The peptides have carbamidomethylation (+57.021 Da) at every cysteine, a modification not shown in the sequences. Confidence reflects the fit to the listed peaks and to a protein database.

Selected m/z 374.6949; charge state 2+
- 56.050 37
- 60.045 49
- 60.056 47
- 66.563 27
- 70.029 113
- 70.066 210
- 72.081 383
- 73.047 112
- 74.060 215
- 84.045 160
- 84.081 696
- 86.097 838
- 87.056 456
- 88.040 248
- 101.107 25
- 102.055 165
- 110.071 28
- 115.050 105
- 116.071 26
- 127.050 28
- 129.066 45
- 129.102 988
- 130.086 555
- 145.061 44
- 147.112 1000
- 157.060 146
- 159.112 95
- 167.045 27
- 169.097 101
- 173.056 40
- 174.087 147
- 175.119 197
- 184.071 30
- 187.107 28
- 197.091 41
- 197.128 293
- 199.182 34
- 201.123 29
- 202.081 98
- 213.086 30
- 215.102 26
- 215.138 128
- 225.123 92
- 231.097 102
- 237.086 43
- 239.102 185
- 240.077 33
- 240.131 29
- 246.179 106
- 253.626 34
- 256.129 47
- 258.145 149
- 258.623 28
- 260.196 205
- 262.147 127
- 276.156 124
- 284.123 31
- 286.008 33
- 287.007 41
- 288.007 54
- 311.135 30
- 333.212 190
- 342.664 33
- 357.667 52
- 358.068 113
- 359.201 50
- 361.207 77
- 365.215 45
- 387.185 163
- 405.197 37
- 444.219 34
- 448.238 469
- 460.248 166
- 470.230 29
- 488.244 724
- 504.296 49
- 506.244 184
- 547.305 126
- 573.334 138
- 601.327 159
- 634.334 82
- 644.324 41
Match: NSVDSVK
Chance of being right: 0.99
Modifications: none | Chemical formula: C30H53N9O13 | Mass error: -1.4 ppm | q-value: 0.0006 | Neutral mass: 747.375 Da | Residues the ladder does not order: none
Fragment annotation:
60.045  imm. S
72.081  imm. V
84.081  imm. K-NH3
87.056  a1
88.040  imm. D
101.107  imm. K
129.102  y1-H2O
130.086  y1-NH3
147.112  y1
174.087  a2
184.071  b2-H2O
202.081  b2
246.179  y2
284.123  b3-NH3
333.212  y3
448.238  y4
547.305  y5
634.334  y6

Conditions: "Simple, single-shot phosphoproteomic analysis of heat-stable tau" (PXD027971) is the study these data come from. Species listed for the study: Macaca mulatta and Rattus norvegicus. The study develops an antibody-free, single-shot LC-MS/MS method to profile phosphorylation across the whole heat-stable tau protein, first in young versus aged rat frontal cortex and then in rhesus macaque prefrontal cortex. Macaques of different ages, young (<18 years) and aged (>18 years), including an aged animal with known low tau phosphorylation, were analysed. Each sample was run as total lysate and after TiO2 phosphopeptide enrichment, using either DTT or TCEP reduction. Proteins were cut into peptides with trypsin. Acquisition instrument: Q Exactive.